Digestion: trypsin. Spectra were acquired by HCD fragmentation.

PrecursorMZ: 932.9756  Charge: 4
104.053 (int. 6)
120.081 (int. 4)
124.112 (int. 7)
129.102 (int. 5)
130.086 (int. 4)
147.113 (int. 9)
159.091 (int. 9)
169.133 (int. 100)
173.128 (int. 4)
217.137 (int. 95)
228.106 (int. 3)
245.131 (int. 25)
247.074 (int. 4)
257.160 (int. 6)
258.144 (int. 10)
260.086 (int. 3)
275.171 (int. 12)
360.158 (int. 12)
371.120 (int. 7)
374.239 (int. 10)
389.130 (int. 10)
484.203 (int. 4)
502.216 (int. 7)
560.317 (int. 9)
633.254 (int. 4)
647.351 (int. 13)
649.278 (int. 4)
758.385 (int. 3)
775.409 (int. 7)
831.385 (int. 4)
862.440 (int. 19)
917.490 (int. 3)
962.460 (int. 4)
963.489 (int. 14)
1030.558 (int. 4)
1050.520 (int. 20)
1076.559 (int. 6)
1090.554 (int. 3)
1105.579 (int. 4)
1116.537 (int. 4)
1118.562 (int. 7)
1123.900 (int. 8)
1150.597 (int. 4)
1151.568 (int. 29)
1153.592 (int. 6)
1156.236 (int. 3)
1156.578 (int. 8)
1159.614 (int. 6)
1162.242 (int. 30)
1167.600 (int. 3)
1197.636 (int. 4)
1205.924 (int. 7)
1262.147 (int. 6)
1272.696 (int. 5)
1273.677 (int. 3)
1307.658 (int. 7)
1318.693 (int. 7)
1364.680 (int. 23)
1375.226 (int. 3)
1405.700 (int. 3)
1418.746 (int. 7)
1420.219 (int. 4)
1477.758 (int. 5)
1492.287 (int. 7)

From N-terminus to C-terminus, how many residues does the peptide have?
It contains 34 residues.

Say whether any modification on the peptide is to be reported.
The answer is no.

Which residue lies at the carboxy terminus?
K, lysine.

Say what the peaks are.
147.113 y1; 275.171 y2; 374.239 y3; 560.317 y4; 647.351 y5; 775.409 y6; 862.440 y7; 963.489 y8; 1050.520 y9; 1151.568 y10; 1307.658 y12; 1364.680 y13; 1477.758 y14; 1262.147 y23^2; 1318.693 y24^2; 1375.226 y25^2; 1418.746 y26^2; 1492.287 y27^2; 245.131 b2; 360.158 b3; 633.254 b6; 129.102 y1-18; 130.086 y1-17; 257.160 y2-18; 258.144 y2-17; 758.385 y6-17; 217.137 a2; 247.074 internal MD; 260.086 internal DGS; 389.130 internal DGSE; 104.053 imm. M; 120.081 imm. F; 159.091 imm. W

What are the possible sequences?
1. LMDGSEIFSLLESARKPTEFIGGVTSTSQSWVQK | 0.99

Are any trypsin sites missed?
The count is 1, after R15.

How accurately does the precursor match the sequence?
That is an error of -0.9 ppm, since the calculated m/z is 932.9765.

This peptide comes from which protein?
Band 4.1-like protein 3 (EPB41L3, Q9Y2J2), residues 792 to 825.

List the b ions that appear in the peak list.
b2, b3 and b6.